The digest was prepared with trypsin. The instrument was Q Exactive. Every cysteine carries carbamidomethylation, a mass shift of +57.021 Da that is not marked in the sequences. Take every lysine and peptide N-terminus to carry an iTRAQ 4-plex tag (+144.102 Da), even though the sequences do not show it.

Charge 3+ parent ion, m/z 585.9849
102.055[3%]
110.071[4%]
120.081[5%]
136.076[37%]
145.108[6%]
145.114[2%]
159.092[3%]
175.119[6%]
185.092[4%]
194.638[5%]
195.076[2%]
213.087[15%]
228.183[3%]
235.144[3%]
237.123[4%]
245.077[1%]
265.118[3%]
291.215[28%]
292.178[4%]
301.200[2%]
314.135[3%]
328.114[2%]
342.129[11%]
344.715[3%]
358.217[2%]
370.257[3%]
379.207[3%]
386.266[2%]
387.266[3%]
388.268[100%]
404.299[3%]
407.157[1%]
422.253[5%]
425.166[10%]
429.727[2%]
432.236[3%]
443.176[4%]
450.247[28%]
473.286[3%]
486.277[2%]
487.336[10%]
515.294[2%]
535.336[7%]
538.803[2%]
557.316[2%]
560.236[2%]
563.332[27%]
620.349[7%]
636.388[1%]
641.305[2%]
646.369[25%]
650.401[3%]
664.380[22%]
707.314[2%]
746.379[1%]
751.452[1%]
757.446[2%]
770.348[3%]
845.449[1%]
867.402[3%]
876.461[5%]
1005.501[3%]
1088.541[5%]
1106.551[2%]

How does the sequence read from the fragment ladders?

The 3+ precursor at m/z 585.9849 corresponds to a neutral mass of 1754.933 Da.

Reading from the C-terminal end, the y series starts at water plus a proton (19.018):
y1 291.215: +272.197 = K(+144.10)
y2 388.268: +97.053 = P
y3 487.336: +99.068 = V
y4 650.401: +163.065 = Y
y5 751.452: +101.051 = T
Last y ion to whole peptide (MH+): 1004.49 = a gap that this step does not resolve

The b series is read from the N-terminus and starts from a proton (1.007):
b1 292.178: +291.171 = F with the terminal +144.10
b2 379.207: +87.029 = S
b3 450.247: +71.040 = A
b4 563.332: +113.085 = L/I
b5 664.380: +101.048 = T
b7 876.461: +212.081 = tentatively D + P, order unknown
b8 1005.501: +129.040 = E
b9 1106.551: +101.050 = T

Combined: FSALT<gap 212.081>ETYVPK. These steps give only the mass of each gap. L stands for leucine or isoleucine, which have the same mass.

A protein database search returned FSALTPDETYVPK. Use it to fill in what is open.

Gap 212.081 -> PD (212.080)
Total: 1754.933 Da calculated, 1754.933 Da from the precursor.

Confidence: secure, 99%
Peak assignments:
291.215: y1
388.268: y2
194.638: y2^2
487.336: y3
650.401: y4
751.452: y5
292.178: b1
379.207: b2
450.247: b3
563.332: b4
664.380: b5
876.461: b7
1005.501: b8
1106.551: b9
370.257: y2-H2O
432.236: b3-H2O
646.369: b5-H2O
1088.541: b9-H2O
422.253: a3
535.336: a4
636.388: a5
185.092: internal PD-CO
213.087: internal PD
237.123: internal TY-CO
245.077: internal DE
265.118: internal TY
314.135: internal TPD
342.129: internal PDE
443.176: internal TPDE
102.055: imm. E
120.081: imm. F
136.076: imm. Y
145.108: tag ion